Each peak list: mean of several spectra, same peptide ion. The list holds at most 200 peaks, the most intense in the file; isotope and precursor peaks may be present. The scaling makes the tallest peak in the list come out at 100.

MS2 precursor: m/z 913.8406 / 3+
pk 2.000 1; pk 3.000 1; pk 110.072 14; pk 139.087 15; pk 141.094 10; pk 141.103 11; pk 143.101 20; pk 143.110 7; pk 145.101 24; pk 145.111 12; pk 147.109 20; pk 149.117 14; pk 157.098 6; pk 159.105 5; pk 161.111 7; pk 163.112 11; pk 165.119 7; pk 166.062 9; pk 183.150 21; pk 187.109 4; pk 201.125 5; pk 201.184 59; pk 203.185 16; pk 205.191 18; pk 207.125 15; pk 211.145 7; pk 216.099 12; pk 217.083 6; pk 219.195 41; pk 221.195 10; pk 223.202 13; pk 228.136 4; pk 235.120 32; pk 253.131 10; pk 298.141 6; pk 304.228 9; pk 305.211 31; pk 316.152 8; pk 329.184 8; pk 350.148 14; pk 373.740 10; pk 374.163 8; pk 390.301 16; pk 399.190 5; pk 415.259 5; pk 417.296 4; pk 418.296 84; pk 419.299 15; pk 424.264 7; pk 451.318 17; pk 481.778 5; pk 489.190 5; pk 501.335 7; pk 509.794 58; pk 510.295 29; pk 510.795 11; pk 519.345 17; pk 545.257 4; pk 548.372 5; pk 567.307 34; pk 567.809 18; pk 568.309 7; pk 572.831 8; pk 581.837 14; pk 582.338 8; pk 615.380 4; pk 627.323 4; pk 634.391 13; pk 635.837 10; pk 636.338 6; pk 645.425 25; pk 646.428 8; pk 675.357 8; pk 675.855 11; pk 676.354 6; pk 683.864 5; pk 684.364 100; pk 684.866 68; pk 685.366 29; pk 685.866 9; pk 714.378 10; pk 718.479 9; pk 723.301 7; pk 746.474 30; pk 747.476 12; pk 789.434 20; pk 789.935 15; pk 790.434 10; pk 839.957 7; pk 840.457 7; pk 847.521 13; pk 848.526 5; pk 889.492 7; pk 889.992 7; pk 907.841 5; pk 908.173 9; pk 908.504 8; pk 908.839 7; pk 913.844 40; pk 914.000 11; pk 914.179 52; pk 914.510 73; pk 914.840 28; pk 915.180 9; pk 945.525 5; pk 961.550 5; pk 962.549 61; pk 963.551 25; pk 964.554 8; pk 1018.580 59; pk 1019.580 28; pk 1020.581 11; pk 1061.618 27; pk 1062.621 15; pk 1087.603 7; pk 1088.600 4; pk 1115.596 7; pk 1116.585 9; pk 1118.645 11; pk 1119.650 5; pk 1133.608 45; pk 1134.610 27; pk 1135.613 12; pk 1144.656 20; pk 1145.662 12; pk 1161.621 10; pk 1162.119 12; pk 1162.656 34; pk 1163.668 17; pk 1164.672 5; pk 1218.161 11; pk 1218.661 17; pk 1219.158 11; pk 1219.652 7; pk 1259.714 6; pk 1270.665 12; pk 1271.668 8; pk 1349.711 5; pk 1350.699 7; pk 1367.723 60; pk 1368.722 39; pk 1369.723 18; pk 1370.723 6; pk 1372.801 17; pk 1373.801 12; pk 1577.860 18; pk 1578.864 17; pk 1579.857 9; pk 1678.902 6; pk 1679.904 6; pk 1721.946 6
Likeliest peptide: [iTRAQ8plex]-ITNITDVTPIPHN[Deamidated]GC[Carbamidomethyl]RPPK[iTRAQ8plex], 0.99
Mods: an iTRAQ 8-plex tag on the N-terminus, deamidation on N13, carbamidomethylation on C15 and an iTRAQ 8-plex tag on K19
Formula: C106[13C]14H199N33[15N]2O35S
Calculated monoisotopic mass: 2738.4999 Da
Share of listed intensity explained: 77%
Bond coverage: 16 of 18
Protein match: Small ribosomal subunit protein uS11 (rpsK, P0A7R9)
Species: Escherichia coli
Peak identities: 451.32 y1; 548.37 y2; 645.43 y3; 961.55 y5; 1018.58 y6; 509.79 y6^2; 1133.61 y7; 567.31 y7^2; 1270.67 y8; 635.84 y8^2; 1367.72 y9; 684.36 y9^2; 1577.86 y11; 789.43 y11^2; 1678.90 y12; 839.96 y12^2; 889.49 y13^2; 1161.62 y18^2; 418.30 b1; 519.35 b2; 746.47 b4; 847.52 b5; 962.55 b6; 1061.62 b7; 1162.66 b8; 1259.71 b9; 1372.80 b10; 1721.95 b13; 1116.59 y7-17; 627.32 y8-17^2; 1350.70 y9-17; 675.86 y9-17^2; 501.34 b2-18; 615.38 b3-18; 945.53 b6-17; 1144.66 b8-18; 390.30 a1; 718.48 a4; 907.84 precursor-18^3; 908.17 precursor-17^3; 913.84 precursor^3; 183.15 int(PI-28); 201.13 int(VT); 207.13 int(PH-28); 211.15 int(PI); 216.10 int(TN); 217.08 int(TD); 228.14 int(NI); 235.12 int(PH); 298.14 int(TDV-18); 316.15 int(TDV); 329.18 int(TNI); 350.15 int(PHN[Deamidated]); 374.16 int(GC[Carbamidomethyl]R); 489.19 int(N[Deamidated]GC[Carbamidomethyl]R); 723.30 int(PHN[Deamidated]GC[Carbamidomethyl]R); 110.07 imm H; 305.21 whole tag; 419.30 b1 isotope; 510.30 y6^2 isotope; 510.80 y6^2 2nd isotope; 567.81 y7^2 isotope; 568.31 y7^2 2nd isotope; 636.34 y8^2 isotope; 646.43 y3 isotope; 676.35 y9-17^2 isotope; 684.87 y9^2 isotope; 685.37 y9^2 2nd isotope; 685.87 y9^2 3rd isotope; 747.48 b4 isotope; 789.94 y11^2 isotope; 790.43 y11^2 2nd isotope; 840.46 y12^2 isotope; 848.53 b5 isotope; 889.99 y13^2 isotope; 908.50 precursor-17^3 isotope; 908.84 precursor-17^3 2nd isotope; 914.18 precursor^3 isotope; 914.51 precursor^3 2nd isotope; 914.84 precursor^3 3rd isotope; 963.55 b6 isotope; 964.55 b6 2nd isotope; 1019.58 y6 isotope; 1020.58 y6 2nd isotope; 1062.62 b7 isotope; 1134.61 y7 isotope; 1135.61 y7 2nd isotope; 1145.66 b8-18 isotope; 1162.12 y18^2 isotope; 1163.67 b8 isotope; 1164.67 b8 2nd isotope; 1271.67 y8 isotope; 1368.72 y9 isotope; 1369.72 y9 2nd isotope; 1370.72 y9 3rd isotope; 1373.80 b10 isotope; 1578.86 y11 isotope; 1579.86 y11 2nd isotope; 1679.90 y12 isotope

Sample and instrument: The sample originates from Escherichia coli. Fragmented by HCD.